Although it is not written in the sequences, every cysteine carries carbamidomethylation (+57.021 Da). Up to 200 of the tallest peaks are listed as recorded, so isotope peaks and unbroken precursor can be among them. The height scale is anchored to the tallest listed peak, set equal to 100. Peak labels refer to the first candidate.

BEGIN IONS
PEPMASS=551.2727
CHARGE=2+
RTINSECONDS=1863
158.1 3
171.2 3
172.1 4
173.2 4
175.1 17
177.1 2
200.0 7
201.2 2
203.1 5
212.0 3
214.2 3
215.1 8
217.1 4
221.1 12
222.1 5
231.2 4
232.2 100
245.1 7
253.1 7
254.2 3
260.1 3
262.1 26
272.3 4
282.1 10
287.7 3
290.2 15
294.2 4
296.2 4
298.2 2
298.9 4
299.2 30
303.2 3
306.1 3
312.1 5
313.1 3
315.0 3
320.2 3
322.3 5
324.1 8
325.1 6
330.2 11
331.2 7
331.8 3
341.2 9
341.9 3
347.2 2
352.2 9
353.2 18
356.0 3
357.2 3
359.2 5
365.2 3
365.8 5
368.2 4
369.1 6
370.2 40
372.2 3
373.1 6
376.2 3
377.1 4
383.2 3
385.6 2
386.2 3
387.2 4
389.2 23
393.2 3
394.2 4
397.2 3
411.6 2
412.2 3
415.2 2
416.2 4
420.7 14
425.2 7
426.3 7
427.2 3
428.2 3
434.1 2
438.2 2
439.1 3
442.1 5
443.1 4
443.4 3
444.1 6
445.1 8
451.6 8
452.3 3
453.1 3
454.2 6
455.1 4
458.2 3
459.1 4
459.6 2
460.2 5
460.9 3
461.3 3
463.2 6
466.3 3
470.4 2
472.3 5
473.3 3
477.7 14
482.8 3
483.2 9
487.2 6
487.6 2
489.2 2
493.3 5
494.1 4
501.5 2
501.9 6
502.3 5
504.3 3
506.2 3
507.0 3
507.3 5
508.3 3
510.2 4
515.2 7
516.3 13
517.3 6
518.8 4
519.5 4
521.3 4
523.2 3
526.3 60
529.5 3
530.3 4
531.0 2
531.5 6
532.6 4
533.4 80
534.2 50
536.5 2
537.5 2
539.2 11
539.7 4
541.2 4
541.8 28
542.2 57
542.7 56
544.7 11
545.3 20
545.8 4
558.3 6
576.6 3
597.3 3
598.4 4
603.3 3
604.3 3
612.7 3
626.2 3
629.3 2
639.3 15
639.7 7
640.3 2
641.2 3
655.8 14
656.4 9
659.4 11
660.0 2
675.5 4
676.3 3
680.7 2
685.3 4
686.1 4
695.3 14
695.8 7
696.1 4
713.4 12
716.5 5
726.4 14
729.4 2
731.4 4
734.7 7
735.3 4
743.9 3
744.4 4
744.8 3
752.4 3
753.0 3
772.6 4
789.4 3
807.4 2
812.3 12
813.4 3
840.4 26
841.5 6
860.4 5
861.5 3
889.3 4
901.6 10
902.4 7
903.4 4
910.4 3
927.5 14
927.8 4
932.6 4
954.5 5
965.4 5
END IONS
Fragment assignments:
* 175.1 = y1 +R
* 290.2 = y2 +D
* 389.2 = y3 +V
* 526.3 = y4 +H
* 639.3 = y5 +L
* 726.4 = y6 +S
* 840.4 = y7 +N
* 420.7 = y7^2+
* 954.5 = y8 +N
* 477.7 = y8^2+
* 262.1 = b2 +FN
* 376.2 = b3 +N
* 463.2 = b4 +S
* 713.4 = b6 +LH
* 812.3 = b7 +V
* 927.5 = b8 +D
* 245.1 = b2-NH3
* 695.3 = b6-H2O
* 542.2 = p-H2O^2+
* 813.4 = b7 iso1
* 841.5 = y7 iso1
Sequences that fit:
1. FNNSLHVDR	99%
Chemical formula: C47H72N16O15; Bond coverage: 8 of 8; Protein's organism: Prymnesium parvum; Neutral mass: 1100.531 Da; Order not fixed by the main ion series: none

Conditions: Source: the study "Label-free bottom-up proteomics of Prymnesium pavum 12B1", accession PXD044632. Organism of origin: Prymnesium parvum. Recorded for this sample: strain: 12B1; material: lyophilized cell pellet; extract: tryptic peptides (urea/SDS lysate). Digestion: trypsin. Run on Orbitrap Fusion, fragmented with CID. MS2 resolution: low (0.5 m/z tolerance).